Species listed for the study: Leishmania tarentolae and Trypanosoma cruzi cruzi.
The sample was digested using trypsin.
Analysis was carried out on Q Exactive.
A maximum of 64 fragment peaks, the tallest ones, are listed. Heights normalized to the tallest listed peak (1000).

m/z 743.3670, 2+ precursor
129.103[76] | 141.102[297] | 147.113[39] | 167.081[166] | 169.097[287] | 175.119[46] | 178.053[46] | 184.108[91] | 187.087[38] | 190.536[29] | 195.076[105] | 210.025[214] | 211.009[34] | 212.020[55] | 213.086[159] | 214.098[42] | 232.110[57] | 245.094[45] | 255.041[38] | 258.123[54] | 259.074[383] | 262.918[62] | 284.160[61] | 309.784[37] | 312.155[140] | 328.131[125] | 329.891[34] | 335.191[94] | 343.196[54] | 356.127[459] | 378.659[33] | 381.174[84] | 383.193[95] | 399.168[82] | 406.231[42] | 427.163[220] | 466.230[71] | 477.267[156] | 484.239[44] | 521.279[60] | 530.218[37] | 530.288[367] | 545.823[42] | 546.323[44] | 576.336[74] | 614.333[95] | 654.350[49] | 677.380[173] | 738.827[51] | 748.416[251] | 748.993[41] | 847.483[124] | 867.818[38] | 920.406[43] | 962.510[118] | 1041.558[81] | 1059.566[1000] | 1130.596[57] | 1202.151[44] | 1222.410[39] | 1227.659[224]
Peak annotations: {"y1": 147.113, "y3": 335.191, "y4": 406.231, "y5": 477.267, "y6": 576.336, "y7": 677.380, "y8": 748.416, "y9": 847.483, "y10": 962.510, "y11": 1059.566, "y11++": 530.288, "y12": 1130.596, "y13": 1227.659, "y13++": 614.333, "b2": 259.074, "b3": 356.127, "b4": 427.163, "y1-H2O": 129.103, "y11-H2O": 1041.558, "y11-H2O++": 521.279, "b2-CH4SO": 195.076, "a3": 328.131, "a4": 399.168, "int. PA-CO": 141.102, "int. PA": 169.097, "int. PD": 213.086, "int. M(+15.99)P": 245.094, "int. PDV": 312.155, "int. ATVA": 343.196, "int. PAPD": 381.174, "int. APDV": 383.193, "int. PDVAT": 484.239}
Sequence: (-17.03)-QM(+15.99)PAPDVATVAATSK (confidence 99%)
Chemical formula: C63H104N16O23S
Precursor mass error: +0.9 ppm
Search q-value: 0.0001
Measured neutral mass: 1484.719 Da